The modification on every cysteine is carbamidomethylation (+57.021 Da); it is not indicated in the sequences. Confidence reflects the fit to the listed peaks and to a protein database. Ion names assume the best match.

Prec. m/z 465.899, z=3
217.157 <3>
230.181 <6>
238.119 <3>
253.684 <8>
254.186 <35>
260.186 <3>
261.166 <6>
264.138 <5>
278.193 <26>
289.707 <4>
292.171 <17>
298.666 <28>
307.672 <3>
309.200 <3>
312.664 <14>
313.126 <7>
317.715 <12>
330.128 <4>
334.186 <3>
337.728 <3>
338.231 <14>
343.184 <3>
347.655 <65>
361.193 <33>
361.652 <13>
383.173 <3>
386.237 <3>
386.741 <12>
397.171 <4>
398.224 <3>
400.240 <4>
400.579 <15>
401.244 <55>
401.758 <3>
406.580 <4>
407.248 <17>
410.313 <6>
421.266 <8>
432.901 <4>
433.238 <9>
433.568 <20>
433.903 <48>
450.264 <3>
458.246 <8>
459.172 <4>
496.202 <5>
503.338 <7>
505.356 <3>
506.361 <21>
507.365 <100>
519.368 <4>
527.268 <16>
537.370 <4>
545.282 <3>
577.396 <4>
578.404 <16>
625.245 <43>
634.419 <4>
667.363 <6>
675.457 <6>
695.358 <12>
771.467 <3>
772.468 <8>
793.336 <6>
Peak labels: no assignments
Peptide call: unknown
Measured neutral mass: 1394.675 Da

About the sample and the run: Biological source: Homo sapiens. Conditions of this sample: strain: Jurkat (CD22BBz CAR clone) co-incubated with NALM6; material: cells; time: 15 min co-incubation; extract: phosphopeptides (TiO2 and Fe-NTA enrichment); fraction: high pH fraction 11. The protease used was trypsin. Precursors were fragmented using HCD; instrument: Q Exactive HF-X.